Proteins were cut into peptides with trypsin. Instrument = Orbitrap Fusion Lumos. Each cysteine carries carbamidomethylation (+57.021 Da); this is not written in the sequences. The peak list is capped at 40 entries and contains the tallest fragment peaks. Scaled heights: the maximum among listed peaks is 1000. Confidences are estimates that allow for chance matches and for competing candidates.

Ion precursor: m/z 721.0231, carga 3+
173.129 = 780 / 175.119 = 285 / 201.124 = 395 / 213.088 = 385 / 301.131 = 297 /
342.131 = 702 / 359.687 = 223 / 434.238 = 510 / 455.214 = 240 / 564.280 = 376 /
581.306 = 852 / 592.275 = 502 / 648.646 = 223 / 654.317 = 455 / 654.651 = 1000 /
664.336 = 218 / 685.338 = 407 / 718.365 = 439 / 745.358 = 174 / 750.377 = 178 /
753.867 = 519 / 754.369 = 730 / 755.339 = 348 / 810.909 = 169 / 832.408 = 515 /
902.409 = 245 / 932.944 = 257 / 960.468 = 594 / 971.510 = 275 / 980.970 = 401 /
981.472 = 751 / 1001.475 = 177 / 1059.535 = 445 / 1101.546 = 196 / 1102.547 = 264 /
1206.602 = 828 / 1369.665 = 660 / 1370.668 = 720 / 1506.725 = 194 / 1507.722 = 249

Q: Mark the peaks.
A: 173.13 a2, 175.12 y1, 201.12 b2, 213.09 internal-PD, 301.13 internal-HY, 342.13 internal-PDE, 359.69 y6++, 434.24 y4, 455.21 internal-PDEL, 564.28 y5-NH3, 581.31 y5, 592.28 internal-PDELH, 654.32 y16+++, 654.65 y16+++ isotope, 685.34 y11++, 718.37 y6, 745.36 y12-NH3++, 753.87 y12++, 754.37 y12++ isotope, 755.34 internal-PDELHY, 832.41 y7, 960.47 y8, 980.97 y16++, 981.47 y16++ isotope, 1059.54 y9, 1206.60 y10, 1369.67 y11, 1370.67 y11 isotope, 1506.73 y12, 1507.72 y12 isotope

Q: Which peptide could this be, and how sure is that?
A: {"VTPDELHYFVQNHFTSAR": "99%"}